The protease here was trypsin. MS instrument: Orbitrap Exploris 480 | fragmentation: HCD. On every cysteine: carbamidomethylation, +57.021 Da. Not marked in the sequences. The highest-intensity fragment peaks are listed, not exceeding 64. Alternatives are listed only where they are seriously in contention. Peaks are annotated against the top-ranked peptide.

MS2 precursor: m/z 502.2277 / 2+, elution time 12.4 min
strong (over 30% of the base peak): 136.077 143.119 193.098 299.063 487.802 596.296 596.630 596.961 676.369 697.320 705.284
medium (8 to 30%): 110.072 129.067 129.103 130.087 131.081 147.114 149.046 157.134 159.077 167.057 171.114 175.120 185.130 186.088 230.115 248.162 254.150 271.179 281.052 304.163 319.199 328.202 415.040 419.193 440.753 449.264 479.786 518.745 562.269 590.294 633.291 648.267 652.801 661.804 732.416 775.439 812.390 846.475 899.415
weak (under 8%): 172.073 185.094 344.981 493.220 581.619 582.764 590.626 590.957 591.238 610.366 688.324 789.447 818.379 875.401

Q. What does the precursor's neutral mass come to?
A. M = (m/z − 1.00728) × 2 = 1002.441 Da.

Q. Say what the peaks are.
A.
  175.120 y1
  304.163 y2
  419.193 y3
  591.238 y5
  648.267 y6
  705.284 y7
  818.379 y8
  875.401 y9
  129.067 b2
  186.088 b3
  493.220 parent-H2O++

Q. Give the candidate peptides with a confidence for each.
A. GAGLGGGN[+0.9840]DER (confident, 98%)

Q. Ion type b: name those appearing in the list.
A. b2 and b3.

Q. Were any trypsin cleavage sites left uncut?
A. There are none.